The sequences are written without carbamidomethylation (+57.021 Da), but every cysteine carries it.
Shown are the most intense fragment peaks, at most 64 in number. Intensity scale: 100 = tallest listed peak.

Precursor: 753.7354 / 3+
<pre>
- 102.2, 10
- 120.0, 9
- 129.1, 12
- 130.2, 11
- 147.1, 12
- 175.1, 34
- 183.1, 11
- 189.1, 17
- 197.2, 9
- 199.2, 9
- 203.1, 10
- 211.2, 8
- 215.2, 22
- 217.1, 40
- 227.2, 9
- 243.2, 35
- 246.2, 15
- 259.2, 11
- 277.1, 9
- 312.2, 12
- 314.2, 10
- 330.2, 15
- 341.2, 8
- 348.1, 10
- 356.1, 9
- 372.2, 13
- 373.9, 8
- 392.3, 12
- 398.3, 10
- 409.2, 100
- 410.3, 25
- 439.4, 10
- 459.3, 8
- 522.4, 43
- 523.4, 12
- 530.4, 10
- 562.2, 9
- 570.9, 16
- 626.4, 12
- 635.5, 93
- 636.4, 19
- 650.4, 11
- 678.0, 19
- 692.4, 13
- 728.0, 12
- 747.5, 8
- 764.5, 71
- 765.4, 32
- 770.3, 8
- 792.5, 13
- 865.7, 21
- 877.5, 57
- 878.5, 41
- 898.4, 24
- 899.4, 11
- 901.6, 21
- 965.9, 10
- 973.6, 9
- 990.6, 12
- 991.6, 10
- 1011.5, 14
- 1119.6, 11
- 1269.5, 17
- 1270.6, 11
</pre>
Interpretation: TTN[Deamidated]THTLQIEEILELLPHR
Assignment confidence: 0.85
Competing matches: TTNTHTLQ[Deamidated]IEEILELLPHR (0.05)
These differ only in where the modification sits.
PTMs: deamidation on N3; Explained intensity: 59%; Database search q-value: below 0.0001; Observed mass: 2258.184 Da; Order taken from the database: N3-L7
Peak identities (first sequence):
- 175.1: y1
- 203.1: b2
- 312.2: y2
- 392.3: y3-NH3
- 409.2: y3
- 410.3: y3 13C
- 439.4: y7++
- 522.4: y4
- 523.4: y4 13C
- 570.9: b10++
- 626.4: b11-H2O++
- 635.5: y5
- 636.4: y5 13C
- 764.5: y6
- 765.4: y6 13C
- 770.3: b7
- 877.5: y7
- 878.5: y7 13C
- 898.4: b8
- 899.4: b8 13C
- 973.6: y8-NH3
- 990.6: y8
- 1011.5: b9
- 1119.6: y9
- 1269.5: b11
- 1270.6: b11 13C

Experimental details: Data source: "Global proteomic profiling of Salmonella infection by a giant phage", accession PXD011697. Conditions of this sample: organism: Salmonella enterica serovar Typhimurium; material: cells; medium: M9CA medium with glucose. Proteins were cut into peptides with trypsin. Instrument: Orbitrap Fusion Lumos. Fragments were measured at unit resolution, so match them within 0.5 m/z.